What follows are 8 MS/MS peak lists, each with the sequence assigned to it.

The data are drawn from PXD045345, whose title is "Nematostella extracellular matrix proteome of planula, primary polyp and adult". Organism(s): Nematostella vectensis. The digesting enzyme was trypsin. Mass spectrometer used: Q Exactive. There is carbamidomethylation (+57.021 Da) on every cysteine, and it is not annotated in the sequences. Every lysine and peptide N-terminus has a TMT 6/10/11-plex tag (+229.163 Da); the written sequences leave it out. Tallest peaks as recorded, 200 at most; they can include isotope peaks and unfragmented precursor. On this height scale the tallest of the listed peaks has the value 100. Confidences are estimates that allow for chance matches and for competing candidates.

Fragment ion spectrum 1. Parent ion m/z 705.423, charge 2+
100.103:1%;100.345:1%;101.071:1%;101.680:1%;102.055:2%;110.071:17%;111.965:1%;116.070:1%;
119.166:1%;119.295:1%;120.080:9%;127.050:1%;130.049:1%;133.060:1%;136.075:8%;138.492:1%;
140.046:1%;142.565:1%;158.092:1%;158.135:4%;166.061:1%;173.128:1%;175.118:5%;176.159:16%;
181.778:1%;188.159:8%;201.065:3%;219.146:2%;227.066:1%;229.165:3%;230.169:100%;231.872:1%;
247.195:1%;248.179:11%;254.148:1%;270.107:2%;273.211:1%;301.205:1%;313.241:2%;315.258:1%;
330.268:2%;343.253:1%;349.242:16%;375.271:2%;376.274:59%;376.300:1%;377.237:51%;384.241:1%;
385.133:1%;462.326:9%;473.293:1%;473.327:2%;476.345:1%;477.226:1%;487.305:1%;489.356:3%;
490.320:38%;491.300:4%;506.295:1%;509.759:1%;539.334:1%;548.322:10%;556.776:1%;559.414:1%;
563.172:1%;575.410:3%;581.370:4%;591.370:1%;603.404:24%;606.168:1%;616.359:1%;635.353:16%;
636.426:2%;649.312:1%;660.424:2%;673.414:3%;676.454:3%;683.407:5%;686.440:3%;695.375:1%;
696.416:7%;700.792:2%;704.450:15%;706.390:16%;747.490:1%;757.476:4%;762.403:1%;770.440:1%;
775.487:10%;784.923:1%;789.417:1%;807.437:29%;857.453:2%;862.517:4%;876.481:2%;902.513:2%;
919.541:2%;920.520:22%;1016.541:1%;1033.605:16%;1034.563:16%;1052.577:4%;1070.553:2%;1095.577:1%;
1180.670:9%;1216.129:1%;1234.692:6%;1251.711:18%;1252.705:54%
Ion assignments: 120.080 = Imm-F | 230.169 = cleaved tag | 349.242 = a1 | 376.274 = y1 | 377.237 = b1 | 462.326 = a2 | 473.293 = y2-H2O | 490.320 = b2 | 491.300 = y2 | 548.322 = y3 | 575.410 = a3 | 603.404 = b3 | 635.353 = y4 | 686.440 = b4-H2O | 696.416 = precursor-H2O^2 | 747.490 = a5 | 757.476 = b5-H2O | 775.487 = b5 | 807.437 = y6 | 862.517 = b6 | 902.513 = y7-H2O | 919.541 = b7 | 920.520 = y7 | 1033.605 = y8 | 1034.563 = b8
Suggested sequence: FILTASGDK (high, 99%)
Theoretical neutral mass: 1408.8332 Da; From protein: Actin-interacting protein 1 (NEMVEDRAFT_v1g164461, A7RZB4); Protein positions: 252-260; Protein's organism: Nematostella vectensis; Observed mass: 1408.831 Da

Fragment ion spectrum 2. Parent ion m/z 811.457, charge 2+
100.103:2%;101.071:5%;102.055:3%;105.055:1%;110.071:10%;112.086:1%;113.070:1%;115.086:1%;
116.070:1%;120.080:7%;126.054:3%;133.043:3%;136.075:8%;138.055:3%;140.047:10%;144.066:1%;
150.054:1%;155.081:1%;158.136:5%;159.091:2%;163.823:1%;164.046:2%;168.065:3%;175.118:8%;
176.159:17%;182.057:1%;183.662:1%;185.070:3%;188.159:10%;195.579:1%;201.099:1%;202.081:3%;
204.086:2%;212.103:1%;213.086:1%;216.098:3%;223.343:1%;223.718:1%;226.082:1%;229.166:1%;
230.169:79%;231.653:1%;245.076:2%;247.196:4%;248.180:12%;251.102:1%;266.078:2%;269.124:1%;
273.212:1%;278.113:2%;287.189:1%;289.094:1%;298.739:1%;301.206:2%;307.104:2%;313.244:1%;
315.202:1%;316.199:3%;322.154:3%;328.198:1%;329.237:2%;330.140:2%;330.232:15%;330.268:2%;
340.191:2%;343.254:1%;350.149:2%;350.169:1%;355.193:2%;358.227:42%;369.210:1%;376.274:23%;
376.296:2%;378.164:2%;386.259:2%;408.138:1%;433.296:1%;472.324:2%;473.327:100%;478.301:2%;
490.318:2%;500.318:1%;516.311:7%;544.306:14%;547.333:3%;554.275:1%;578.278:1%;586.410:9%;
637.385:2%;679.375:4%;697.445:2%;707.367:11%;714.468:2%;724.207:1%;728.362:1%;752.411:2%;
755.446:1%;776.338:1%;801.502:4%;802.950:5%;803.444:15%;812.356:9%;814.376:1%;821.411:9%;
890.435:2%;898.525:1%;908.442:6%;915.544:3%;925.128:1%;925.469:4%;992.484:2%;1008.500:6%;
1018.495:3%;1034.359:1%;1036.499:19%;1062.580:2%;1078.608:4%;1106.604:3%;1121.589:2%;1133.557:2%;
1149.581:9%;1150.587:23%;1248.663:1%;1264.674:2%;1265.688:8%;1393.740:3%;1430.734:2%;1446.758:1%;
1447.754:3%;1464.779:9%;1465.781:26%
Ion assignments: 101.071 = Imm-Q | 136.075 = Imm-Y | 159.091 = Imm-W | 202.081 = internal NS | 216.098 = internal SQ | 230.169 = cleaved tag | 278.113 = internal YN | 322.154 = internal WY-CO | 330.140 = internal NSQ | 330.232 = a1 | 350.149 = internal WY | 358.227 = b1 | 376.274 = y1 | 473.327 = y2 | 516.311 = a2 | 544.306 = b2 | 586.410 = y3 | 679.375 = a3 | 697.445 = y4-NH3 | 707.367 = b3 | 714.468 = y4 | 801.502 = y5 | 802.950 = precursor-NH3^2 | 821.411 = b4 | 890.435 = b5-H2O | 908.442 = b5 | 915.544 = y6 | 1008.500 = a6 | 1018.495 = b6-H2O | 1036.499 = b6 | 1078.608 = y7 | 1121.589 = a7 | 1149.581 = b7 | 1264.674 = y8
Suggested sequence: QWYNSQIPK (high, 99%)
Theoretical neutral mass: 1620.9030 Da; From protein: Phosphodiesterase (NEMVEDRAFT_v1g30941, A7RQM4); Protein positions: 517-525; Protein's organism: Nematostella vectensis; Observed mass: 1620.899 Da

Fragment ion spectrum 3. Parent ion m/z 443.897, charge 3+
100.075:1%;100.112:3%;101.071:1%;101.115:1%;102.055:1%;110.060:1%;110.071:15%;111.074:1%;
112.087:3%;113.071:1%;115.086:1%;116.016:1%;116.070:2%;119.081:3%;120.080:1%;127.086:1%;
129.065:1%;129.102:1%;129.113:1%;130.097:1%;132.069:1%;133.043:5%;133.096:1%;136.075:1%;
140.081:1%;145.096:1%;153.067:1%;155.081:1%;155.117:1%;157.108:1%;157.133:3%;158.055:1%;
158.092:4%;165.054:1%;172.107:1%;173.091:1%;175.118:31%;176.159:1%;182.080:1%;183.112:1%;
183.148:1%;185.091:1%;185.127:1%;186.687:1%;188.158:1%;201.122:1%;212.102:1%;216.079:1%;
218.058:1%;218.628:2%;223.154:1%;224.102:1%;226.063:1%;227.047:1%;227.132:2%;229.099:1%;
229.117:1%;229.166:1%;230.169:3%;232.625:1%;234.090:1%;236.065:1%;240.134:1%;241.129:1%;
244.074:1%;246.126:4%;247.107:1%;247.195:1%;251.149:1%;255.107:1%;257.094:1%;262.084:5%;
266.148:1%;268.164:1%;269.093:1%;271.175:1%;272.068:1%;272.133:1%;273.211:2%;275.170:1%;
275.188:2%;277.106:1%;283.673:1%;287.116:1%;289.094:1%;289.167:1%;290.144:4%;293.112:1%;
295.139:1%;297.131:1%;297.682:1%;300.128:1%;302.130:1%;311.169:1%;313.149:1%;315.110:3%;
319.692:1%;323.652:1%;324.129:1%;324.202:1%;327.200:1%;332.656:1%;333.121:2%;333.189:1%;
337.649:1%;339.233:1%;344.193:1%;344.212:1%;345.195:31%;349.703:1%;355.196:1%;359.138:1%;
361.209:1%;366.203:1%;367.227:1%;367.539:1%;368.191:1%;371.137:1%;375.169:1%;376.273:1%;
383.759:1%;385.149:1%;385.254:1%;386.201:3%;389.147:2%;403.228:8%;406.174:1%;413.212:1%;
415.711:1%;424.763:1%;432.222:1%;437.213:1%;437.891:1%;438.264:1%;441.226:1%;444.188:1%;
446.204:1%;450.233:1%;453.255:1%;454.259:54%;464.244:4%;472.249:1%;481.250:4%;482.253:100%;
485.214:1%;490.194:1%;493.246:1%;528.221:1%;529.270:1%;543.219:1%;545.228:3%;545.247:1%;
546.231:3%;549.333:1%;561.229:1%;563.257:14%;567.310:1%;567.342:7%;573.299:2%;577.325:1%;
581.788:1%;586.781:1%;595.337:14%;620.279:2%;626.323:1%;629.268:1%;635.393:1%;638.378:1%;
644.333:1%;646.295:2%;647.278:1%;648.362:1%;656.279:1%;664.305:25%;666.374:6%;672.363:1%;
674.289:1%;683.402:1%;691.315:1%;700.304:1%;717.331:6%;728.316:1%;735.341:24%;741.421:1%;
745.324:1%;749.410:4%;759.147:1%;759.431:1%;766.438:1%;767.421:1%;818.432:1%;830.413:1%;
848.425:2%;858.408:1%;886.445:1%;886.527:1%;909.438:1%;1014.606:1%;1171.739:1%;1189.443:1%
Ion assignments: 110.071 = Imm-H | 111.074 = Imm-H M+1 | 112.087 = Imm-R-NH3 | 129.113 = Imm-R | 133.043 = Imm-C(cam) | 145.096 = internal AT-CO | 155.081 = internal AT-H2O | 157.108 = y1-H2O | 157.133 = internal LA-CO | 158.092 = y1-NH3 | 173.091 = internal AT | 175.118 = y1 | 185.127 = internal LA | 201.122 = internal LD-CO | 223.154 = internal HL-CO | 229.117 = internal LD | 230.169 = cleaved tag | 232.625 = b2-H2O^2 | 234.090 = internal TC-CO | 244.074 = internal TC-H2O | 251.149 = internal HL | 262.084 = internal TC | 272.133 = y2-H2O | 289.167 = b3-H2O^2 | 290.144 = y2 | 315.110 = internal ATC-H2O | 323.652 = y5-H2O^2 | 332.656 = y5^2 | 333.121 = internal ATC | 345.195 = b1 | 375.169 = internal TCL | 386.201 = y3-NH3 | 389.147 = internal CLD | 403.228 = y3 | 415.711 = y7-H2O^2 | 437.891 = precursor-H2O^3 | 446.204 = internal LATC | 454.259 = a2 | 464.244 = b2-H2O | 482.253 = b2 | 490.194 = internal TCLD | 493.246 = y8^2 | 545.247 = y4-H2O | 563.257 = y4 | 567.342 = a3 | 577.325 = b3-H2O | 595.337 = b3 | 638.378 = a4 | 646.295 = y5-H2O | 647.278 = y5-NH3 | 648.362 = b4-H2O | 664.305 = y5 | 666.374 = b4 | 717.331 = y6-H2O | 735.341 = y6 | 749.410 = b5-H2O | 767.421 = b5 | 830.413 = y7-H2O | 848.425 = y7 | 909.438 = b6-H2O
Suggested sequence: DHLATCLDR (high, 99%)
Theoretical neutral mass: 1328.6710 Da; From protein: Death domain-containing protein (NEMVEDRAFT_v1g237924, A7RFT1); Protein positions: 312-320; Protein's organism: Nematostella vectensis; Observed mass: 1328.669 Da

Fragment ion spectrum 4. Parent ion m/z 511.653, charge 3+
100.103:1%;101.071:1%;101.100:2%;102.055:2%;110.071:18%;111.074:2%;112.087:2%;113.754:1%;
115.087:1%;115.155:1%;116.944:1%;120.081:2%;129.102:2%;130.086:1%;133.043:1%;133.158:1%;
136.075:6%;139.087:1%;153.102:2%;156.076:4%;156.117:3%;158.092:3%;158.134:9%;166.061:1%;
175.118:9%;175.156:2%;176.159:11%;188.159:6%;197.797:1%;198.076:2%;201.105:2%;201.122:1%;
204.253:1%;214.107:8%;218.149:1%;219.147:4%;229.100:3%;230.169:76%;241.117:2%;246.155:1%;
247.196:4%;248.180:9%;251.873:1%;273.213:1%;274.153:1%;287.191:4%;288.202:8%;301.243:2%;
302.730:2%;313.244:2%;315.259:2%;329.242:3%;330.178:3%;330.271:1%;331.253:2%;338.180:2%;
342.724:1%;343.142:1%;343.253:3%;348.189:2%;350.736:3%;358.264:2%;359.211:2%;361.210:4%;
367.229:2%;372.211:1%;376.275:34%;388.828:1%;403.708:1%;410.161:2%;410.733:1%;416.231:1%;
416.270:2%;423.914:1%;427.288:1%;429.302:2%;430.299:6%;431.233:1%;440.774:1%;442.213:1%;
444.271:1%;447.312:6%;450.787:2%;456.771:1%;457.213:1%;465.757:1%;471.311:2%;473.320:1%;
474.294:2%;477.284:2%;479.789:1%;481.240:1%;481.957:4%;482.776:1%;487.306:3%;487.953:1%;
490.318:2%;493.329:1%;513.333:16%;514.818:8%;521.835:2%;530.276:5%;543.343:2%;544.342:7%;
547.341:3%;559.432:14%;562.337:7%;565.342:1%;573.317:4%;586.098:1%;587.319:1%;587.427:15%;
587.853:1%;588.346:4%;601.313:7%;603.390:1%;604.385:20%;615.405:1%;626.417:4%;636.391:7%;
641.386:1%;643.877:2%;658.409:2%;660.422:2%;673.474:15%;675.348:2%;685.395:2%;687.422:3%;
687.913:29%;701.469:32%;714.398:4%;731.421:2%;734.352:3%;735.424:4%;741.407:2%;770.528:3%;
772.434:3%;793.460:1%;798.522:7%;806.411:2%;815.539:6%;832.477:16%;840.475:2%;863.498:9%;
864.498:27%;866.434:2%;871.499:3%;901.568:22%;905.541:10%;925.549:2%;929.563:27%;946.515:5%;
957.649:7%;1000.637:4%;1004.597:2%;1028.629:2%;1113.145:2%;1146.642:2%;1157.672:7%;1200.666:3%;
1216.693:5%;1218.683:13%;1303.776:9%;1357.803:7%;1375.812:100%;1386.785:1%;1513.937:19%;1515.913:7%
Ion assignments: 102.055 = Imm-E | 230.169 = cleaved tag | 342.724 = b2-NH3^2 | 343.142 = internal NPM | 358.264 = y1-H2O | 359.211 = y4-H2O^2 | 376.275 = y1 | 442.213 = internal NPMV | 456.771 = b4-NH3^2 | 457.213 = internal PMVE | 487.306 = y2-H2O | 514.818 = b5^2 | 559.432 = a1 | 587.427 = b1 | 604.385 = y3 | 673.474 = a2 | 701.469 = b2 | 735.424 = y4 | 770.528 = a3 | 798.522 = b3 | 832.477 = y5 | 901.568 = a4 | 929.563 = b4 | 946.515 = y6 | 1000.637 = a5 | 1028.629 = b5 | 1157.672 = b6
Suggested sequence: KNPMVEK (high, 99%)
Theoretical neutral mass: 1531.9365 Da; From protein: SH2 domain-containing protein (NEMVEDRAFT_v1g8255, A7T4V9); Protein positions: 22-28; Protein's organism: Nematostella vectensis; Observed mass: 1531.937 Da

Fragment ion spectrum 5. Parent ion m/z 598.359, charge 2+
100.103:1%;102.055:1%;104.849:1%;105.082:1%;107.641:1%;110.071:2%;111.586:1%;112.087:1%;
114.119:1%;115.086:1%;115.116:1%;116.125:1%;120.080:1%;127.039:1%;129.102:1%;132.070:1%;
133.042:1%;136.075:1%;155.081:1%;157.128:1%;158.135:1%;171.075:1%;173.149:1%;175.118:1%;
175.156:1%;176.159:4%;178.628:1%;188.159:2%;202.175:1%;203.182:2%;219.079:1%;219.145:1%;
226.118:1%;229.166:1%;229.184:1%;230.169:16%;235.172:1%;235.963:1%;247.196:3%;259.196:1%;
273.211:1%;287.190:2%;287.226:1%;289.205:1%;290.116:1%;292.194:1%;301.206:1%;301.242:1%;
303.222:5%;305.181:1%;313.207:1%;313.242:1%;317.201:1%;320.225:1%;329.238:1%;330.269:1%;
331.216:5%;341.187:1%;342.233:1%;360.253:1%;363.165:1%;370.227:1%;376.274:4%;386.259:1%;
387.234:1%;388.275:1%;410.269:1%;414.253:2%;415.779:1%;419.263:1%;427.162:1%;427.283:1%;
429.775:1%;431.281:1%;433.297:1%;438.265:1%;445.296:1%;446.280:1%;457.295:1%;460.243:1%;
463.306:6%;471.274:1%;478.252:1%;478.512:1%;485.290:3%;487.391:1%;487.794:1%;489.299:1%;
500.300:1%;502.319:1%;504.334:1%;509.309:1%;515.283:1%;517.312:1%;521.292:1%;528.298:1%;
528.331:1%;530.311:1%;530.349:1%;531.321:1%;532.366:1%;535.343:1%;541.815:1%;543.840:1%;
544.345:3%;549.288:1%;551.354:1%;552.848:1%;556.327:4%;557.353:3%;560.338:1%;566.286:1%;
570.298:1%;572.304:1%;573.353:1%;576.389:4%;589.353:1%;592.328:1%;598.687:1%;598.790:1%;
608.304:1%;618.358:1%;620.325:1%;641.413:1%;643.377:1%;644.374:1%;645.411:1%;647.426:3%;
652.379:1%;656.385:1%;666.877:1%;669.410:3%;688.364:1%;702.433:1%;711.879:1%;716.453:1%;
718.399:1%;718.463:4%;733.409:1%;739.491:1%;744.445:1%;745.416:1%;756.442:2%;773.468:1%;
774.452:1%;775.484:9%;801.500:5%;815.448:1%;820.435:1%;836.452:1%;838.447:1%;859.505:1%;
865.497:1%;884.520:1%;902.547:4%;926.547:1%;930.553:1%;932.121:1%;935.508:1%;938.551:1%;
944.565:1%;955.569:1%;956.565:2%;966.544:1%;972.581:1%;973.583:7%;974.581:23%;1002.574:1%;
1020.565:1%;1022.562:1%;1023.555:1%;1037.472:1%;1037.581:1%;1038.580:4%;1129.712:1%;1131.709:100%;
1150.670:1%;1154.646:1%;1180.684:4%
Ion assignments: 230.169 = cleaved tag | 303.222 = a1 | 331.216 = b1 | 376.274 = y1 | 414.253 = b2-CH4SO | 445.296 = y2-H2O | 446.280 = y2-NH3 | 460.243 = b2-H2O | 463.306 = y2 | 478.252 = b2 | 485.290 = b3-CH4SO | 521.292 = a3 | 549.288 = b3 | 556.327 = b4-CH4SO | 576.389 = y3 | 589.353 = precursor-H2O^2 | 592.328 = a4 | 620.325 = b4 | 647.426 = y4 | 669.410 = b5-CH4SO | 718.463 = y5 | 733.409 = b5 | 756.442 = b6-CH4SO | 801.500 = y6-CH4SO | 820.435 = b6 | 865.497 = y6
Suggested sequence: TM(+15.99)AALSK (fairly high, 90%)
Theoretical neutral mass: 1194.7048 Da; From protein: Cyclic nucleotide-binding domain-containing protein (NEMVEDRAFT_v1g83866, A7RJW7); Protein positions: 117-123; Protein's organism: Nematostella vectensis; Observed mass: 1194.703 Da

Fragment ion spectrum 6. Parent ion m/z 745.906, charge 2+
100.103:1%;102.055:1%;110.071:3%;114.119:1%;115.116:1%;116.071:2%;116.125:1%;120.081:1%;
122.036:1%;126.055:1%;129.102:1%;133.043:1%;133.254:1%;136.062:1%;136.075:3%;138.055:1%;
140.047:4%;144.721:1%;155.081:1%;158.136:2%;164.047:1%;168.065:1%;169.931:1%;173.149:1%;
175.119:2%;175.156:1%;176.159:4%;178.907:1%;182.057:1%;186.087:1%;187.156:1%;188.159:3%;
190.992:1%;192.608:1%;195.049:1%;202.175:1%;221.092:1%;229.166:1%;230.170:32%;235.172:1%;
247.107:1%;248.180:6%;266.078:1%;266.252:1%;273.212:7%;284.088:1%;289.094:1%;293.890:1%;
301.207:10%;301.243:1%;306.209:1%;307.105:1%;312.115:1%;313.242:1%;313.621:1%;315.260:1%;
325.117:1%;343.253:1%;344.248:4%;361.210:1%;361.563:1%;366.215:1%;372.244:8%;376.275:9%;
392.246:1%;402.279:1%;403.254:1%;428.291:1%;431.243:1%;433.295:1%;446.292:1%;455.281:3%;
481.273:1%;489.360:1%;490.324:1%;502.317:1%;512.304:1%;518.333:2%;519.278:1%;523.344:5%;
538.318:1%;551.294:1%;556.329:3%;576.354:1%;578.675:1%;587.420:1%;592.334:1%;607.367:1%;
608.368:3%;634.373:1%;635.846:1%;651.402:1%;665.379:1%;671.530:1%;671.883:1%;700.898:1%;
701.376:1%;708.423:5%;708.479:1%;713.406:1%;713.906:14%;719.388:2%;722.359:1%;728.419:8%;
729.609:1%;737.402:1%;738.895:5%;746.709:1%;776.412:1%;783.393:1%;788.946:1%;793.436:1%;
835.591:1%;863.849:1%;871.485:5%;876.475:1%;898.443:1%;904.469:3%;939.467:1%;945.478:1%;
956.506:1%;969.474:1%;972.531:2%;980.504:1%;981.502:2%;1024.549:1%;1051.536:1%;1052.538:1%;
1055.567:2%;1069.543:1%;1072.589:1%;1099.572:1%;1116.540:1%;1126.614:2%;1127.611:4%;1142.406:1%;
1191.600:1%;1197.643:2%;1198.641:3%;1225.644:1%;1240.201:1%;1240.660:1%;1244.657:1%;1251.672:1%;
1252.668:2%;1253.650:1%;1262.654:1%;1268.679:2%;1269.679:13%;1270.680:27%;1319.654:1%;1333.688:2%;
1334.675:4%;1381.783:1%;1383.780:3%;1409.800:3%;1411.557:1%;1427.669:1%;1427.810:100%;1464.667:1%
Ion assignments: 120.081 = Imm-F | 136.075 = Imm-Y | 230.170 = cleaved tag | 273.212 = a1 | 301.207 = b1 | 344.248 = a2 | 372.244 = b2 | 376.275 = y1 | 455.281 = b3-CH4SO | 519.278 = b3 | 523.344 = y2 | 556.329 = b4-CH4SO | 634.373 = y3-NH3 | 651.402 = y3 | 708.423 = y4 | 713.906 = precursor-CH4SO^2 | 719.388 = b5-CH4SO | 776.412 = b6-CH4SO | 783.393 = b5 | 871.485 = y5 | 904.469 = b7-CH4SO | 972.531 = y6 | 1051.536 = b8-CH4SO | 1055.567 = y7-CH4SO | 1126.614 = y8-CH4SO
Suggested sequence: AAM(+15.99)TYGQFK (high, 99%)
Theoretical neutral mass: 1489.8005 Da; From protein: Acyl-CoA synthetase family member 2, mitochondrial (NEMVEDRAFT_v1g219471, A7SYF0); Protein positions: 48-56; Protein's organism: Nematostella vectensis; Observed mass: 1489.797 Da

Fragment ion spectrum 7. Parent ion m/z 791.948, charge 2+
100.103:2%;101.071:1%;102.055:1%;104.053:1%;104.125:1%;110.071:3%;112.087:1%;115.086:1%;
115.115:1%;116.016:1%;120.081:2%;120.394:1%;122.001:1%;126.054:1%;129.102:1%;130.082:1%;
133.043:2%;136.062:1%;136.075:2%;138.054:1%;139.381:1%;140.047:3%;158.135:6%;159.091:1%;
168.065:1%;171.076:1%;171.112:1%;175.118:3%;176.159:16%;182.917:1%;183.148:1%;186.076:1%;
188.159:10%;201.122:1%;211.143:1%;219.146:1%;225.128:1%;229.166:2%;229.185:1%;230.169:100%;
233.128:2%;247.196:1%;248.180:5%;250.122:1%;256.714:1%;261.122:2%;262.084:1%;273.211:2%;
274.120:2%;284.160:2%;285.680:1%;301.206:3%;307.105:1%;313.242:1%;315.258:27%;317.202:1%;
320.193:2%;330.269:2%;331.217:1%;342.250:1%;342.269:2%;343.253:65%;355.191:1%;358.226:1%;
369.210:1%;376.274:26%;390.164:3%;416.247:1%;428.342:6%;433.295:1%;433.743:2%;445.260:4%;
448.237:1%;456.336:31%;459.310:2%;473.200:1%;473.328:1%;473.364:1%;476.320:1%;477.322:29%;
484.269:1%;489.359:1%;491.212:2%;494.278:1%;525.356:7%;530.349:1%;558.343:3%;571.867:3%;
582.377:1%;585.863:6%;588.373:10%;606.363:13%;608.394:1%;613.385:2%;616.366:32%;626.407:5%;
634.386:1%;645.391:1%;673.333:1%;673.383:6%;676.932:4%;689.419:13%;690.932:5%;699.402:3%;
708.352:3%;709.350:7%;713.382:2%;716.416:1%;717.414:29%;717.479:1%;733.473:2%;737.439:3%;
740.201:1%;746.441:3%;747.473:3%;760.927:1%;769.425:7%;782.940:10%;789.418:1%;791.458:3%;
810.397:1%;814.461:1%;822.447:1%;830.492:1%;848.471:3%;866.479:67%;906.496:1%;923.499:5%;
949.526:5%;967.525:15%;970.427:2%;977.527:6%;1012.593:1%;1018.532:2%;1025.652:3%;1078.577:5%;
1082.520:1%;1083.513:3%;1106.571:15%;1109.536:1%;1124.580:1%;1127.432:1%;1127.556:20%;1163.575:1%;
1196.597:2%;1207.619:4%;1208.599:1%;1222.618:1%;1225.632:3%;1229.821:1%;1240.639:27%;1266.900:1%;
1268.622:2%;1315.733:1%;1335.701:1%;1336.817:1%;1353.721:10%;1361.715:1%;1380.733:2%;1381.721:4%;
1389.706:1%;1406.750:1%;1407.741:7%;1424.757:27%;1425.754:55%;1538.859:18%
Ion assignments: 102.055 = Imm-E | 133.043 = Imm-C(cam) | 136.075 = Imm-Y | 230.169 = cleaved tag | 233.128 = internal PY-CO | 261.122 = internal PY | 262.084 = internal CT | 274.120 = internal LC | 315.258 = a1 | 343.253 = b1 | 376.274 = y1 | 390.164 = internal PYE | 428.342 = a2 | 433.743 = y5^2 | 456.336 = b2 | 459.310 = y2-H2O | 477.322 = y2 | 484.269 = y6^2 | 491.212 = internal TPYE | 588.373 = a3 | 606.363 = y3 | 616.366 = b3 | 689.419 = a4 | 699.402 = b4-H2O | 717.414 = b4 | 769.425 = y4 | 782.940 = precursor-H2O^2 | 814.461 = b5 | 848.471 = y5-H2O | 866.479 = y5 | 967.525 = y6 | 977.527 = b6 | 1078.577 = a7 | 1106.571 = b7 | 1109.536 = y7-H2O | 1127.556 = y7 | 1207.619 = b8 | 1240.639 = y8
Suggested sequence: LLCTPYETK (high, 99%)
Theoretical neutral mass: 1581.8842 Da; From protein: Decapping nuclease (NEMVEDRAFT_v1g143699, A7T2Z4); Protein positions: 114-122; Protein's organism: Nematostella vectensis; Observed mass: 1581.881 Da

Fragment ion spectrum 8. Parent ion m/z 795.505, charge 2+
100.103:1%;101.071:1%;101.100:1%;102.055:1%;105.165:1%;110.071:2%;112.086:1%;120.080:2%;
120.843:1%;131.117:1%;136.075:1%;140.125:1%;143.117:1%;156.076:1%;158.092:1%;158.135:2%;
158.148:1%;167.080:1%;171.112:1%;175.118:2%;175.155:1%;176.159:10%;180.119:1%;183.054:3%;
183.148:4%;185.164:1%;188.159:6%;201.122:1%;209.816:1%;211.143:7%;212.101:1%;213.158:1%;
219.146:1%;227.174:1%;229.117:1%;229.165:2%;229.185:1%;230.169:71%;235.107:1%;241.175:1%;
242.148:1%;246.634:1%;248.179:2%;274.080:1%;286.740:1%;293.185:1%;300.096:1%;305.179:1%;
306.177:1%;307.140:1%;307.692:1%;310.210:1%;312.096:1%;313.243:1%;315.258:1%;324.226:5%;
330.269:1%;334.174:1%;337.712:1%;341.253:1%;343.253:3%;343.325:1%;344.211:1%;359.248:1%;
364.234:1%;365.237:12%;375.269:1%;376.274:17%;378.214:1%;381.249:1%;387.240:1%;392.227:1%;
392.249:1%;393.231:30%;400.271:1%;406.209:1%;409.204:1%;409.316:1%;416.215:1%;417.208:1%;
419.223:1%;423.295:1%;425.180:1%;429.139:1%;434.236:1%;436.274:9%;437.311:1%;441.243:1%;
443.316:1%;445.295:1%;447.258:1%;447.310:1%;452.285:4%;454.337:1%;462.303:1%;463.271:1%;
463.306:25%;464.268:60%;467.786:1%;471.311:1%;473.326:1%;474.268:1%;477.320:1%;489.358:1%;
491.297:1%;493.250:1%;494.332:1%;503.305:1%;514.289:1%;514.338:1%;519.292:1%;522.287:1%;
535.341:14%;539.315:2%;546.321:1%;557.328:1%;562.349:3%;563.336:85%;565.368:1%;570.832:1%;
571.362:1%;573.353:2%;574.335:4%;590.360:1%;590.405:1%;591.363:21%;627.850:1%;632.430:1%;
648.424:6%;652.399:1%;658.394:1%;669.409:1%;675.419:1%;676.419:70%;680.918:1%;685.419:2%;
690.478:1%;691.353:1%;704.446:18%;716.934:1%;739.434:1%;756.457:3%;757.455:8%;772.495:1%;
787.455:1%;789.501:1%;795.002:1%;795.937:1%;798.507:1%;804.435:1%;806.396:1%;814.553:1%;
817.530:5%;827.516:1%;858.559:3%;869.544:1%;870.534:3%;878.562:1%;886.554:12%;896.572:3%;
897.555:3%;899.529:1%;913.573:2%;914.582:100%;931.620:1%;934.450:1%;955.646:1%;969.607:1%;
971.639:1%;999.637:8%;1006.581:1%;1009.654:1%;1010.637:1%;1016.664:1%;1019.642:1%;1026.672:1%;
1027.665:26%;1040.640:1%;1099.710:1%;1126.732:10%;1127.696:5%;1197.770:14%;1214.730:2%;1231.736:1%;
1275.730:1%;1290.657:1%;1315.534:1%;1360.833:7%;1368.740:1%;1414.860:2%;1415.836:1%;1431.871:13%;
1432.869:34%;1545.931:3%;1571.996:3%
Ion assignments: 101.071 = Imm-Q | 136.075 = Imm-Y | 143.117 = internal AV-CO | 171.112 = internal AV | 183.148 = internal LP-CO | 185.164 = internal VL-CO | 211.143 = internal LP | 213.158 = internal VL | 227.174 = internal LL | 230.169 = cleaved tag | 242.148 = internal LQ | 310.210 = internal VLP | 324.226 = internal LPL | 359.248 = y1-NH3 | 365.237 = a1 | 376.274 = y1 | 381.249 = internal AVLP | 393.231 = b1 | 423.295 = internal VLPL | 436.274 = a2 | 437.311 = internal LPLL | 445.295 = y2-H2O | 452.285 = internal PLLQ | 463.306 = y2 | 464.268 = b2 | 514.338 = y7^2 | 535.341 = a3 | 539.315 = internal PLLQS | 563.336 = b3 | 573.353 = y3-H2O | 574.335 = y3-NH3 | 591.363 = y3 | 648.424 = a4 | 676.419 = b4 | 704.446 = y4 | 817.530 = y5 | 858.559 = a6 | 886.554 = b6 | 896.572 = y6-H2O | 897.555 = y6-NH3 | 914.582 = y6 | 971.639 = a7 | 999.637 = b7 | 1009.654 = y7-H2O | 1010.637 = y7-NH3 | 1027.665 = y7 | 1126.732 = y8 | 1127.696 = b8 | 1197.770 = y9 | 1214.730 = b9
Suggested sequence: YAVLPLLQSK (high, 99%)
Theoretical neutral mass: 1588.9958 Da; From protein: Aspartate--tRNA ligase, cytoplasmic (NEMVEDRAFT_v1g205625, A7S265); Protein positions: 38-47; Protein's organism: Nematostella vectensis; Observed mass: 1588.995 Da